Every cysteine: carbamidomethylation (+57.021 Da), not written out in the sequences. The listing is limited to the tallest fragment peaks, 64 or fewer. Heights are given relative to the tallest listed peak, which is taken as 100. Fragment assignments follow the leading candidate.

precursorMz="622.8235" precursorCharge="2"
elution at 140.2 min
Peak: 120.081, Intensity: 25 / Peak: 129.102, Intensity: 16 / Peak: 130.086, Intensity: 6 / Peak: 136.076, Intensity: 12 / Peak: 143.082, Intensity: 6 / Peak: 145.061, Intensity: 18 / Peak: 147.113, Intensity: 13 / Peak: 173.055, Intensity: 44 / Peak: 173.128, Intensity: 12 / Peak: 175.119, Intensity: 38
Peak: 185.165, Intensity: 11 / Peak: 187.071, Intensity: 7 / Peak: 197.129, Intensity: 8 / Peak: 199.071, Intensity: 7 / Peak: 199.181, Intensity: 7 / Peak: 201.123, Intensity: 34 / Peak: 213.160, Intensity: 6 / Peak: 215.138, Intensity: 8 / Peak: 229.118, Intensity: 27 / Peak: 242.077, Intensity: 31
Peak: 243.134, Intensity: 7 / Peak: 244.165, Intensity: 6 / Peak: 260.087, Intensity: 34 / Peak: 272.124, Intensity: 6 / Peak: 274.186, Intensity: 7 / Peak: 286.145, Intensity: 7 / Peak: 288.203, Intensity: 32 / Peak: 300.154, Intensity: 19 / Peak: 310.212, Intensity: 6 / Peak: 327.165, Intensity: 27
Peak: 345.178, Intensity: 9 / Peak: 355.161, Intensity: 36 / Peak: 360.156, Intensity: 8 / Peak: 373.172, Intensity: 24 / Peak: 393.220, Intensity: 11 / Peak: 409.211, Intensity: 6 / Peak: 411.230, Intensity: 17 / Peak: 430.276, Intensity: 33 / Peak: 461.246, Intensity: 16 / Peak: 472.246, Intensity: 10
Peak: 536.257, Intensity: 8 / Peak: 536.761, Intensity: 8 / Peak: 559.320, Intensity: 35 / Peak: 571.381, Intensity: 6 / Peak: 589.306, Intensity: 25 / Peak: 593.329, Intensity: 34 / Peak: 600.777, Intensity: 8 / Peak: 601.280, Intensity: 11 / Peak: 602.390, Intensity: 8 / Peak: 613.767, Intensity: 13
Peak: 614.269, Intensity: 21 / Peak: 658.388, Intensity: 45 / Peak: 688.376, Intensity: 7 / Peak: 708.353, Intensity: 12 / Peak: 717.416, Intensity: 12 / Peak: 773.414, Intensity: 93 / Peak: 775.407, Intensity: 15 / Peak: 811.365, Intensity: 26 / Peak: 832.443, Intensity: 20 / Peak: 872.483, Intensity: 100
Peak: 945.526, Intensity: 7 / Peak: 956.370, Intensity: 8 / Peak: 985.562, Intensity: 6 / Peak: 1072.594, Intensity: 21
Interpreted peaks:
- 175.12: y1 +R
- 274.19: y2 +V
- 430.28: y4 +GV
- 559.32: y5 +E
- 658.39: y6 +V
- 773.41: y7 +D
- 872.48: y8 +V
- 985.56: y9 +I
- 1072.59: y10 +S
- 173.06: b1 +(+43.01)-E
- 260.09: b2 +S
- 373.17: b3 +I
- 242.08: b2-18
- 355.16: b3-18
- 145.06: a1
- 345.18: a3
- 173.13: internal SI-28
- 185.17: internal IV-28
- 187.07: internal EG
- 201.12: internal SI
- 213.16: internal IV
- 229.12: internal VE
Proposed peptide: (+43.01)-ESIVDVEGVVR
Confidence: 0.99
Alternative assignments: nothing close
Modifications: carbamylation on the N-terminus | Molecular formula: C52H89N15O20 | Calculated monoisotopic mass: 1243.6408 Da | Mass error: -6.7 ppm | Backbone bonds with an ion: 9 of 10 | Precursor neutral mass: 1243.632 Da | Order taken from the database: G8-V9

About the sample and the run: The sample was sourced from Homo sapiens. Experimental condition: run type: fraction series; strain: HEK293; material: cells; dose: 250 µg peptide; fraction: 01. Protease used: trypsin. Fragmentation technique: HCD.